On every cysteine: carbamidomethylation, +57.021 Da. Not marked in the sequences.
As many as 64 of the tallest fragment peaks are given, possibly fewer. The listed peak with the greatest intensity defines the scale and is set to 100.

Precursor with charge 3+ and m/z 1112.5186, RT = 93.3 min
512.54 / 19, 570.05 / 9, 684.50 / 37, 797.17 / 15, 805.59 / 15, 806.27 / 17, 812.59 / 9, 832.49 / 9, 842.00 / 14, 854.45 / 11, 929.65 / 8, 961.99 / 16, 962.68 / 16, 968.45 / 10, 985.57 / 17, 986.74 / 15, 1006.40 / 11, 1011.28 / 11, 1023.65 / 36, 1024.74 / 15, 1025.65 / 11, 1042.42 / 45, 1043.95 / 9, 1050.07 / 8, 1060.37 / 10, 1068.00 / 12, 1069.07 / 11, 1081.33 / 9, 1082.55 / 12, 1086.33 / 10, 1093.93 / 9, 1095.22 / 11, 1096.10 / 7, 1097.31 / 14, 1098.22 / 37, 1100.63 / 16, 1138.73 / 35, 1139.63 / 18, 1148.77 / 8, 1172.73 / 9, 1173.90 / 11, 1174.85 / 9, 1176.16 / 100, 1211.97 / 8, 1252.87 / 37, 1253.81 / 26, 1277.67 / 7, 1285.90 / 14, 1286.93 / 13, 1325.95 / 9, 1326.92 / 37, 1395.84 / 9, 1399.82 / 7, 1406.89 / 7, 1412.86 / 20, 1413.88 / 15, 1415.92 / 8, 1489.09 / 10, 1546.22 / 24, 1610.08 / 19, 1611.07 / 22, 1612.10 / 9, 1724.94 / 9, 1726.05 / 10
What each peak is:
m/z 512.54: y9²⁺
m/z 570.05: y10²⁺
m/z 684.50: y6
m/z 812.59: y7
m/z 985.57: b10
m/z 1006.40: b19²⁺
m/z 1023.65: y9
m/z 1024.74: y9 M+1
m/z 1042.42: y17²⁺
m/z 1082.55: b11
m/z 1138.73: y10
m/z 1252.87: b13
m/z 1253.81: b13 M+1
m/z 1395.84: y12
m/z 1412.86: b14
m/z 1413.88: b14 M+1
Suggested sequence: ALGALVDNCAPGLCPDWEAWDPNQPVQNAR selected as M+1
Reliability: likely
Other candidates: none found
Precursor neutral mass: 3334.534 Da (M+1 peak)

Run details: In terms of species, the sample is from Mus musculus. Protease for the digest: trypsin. Precursors were fragmented using CID; instrument: LTQ Orbitrap Elite. The fragment scans are low resolution (about ±0.5 m/z).